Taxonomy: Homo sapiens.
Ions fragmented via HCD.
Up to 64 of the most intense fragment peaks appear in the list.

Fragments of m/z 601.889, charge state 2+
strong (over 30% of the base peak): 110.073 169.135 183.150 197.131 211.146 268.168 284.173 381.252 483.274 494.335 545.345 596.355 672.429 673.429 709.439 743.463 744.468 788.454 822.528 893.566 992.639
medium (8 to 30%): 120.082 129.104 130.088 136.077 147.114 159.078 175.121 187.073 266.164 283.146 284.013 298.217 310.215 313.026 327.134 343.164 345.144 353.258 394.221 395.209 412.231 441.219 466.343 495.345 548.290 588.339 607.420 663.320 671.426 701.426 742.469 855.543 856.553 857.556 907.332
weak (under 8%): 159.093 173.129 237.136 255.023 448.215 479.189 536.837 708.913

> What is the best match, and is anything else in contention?
LPVALLLAQHK
Conf.: confident, 99%

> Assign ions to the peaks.
110.073 [immonium H], 129.104 [y1-H2O], 130.088 [y1-NH3], 147.114 [y1], 169.135 [internal PV-CO], 183.150 [a2], 197.131 [internal PV], 211.146 [b2], 266.164 [y2-H2O], 268.168 [internal PVA], 284.173 [y2], 298.217 [internal ALL], 310.215 [b3], 353.258 [a4], 381.252 [b4], 394.221 [y3-H2O], 395.209 [y3-NH3], 412.231 [y3], 466.343 [a5], 483.274 [y4], 494.335 [b5], 536.837 [y10-NH3(2+)], 545.345 [y10(2+)], 596.355 [y5], 607.420 [b6], 709.439 [y6], 822.528 [y7], 893.566 [y8], 992.639 [y9]

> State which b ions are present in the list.
b2, b3, b4, b5 and b6.

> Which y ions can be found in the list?
y1, y2, y3, y4, y5, y6, y7, y8, y9 and y10.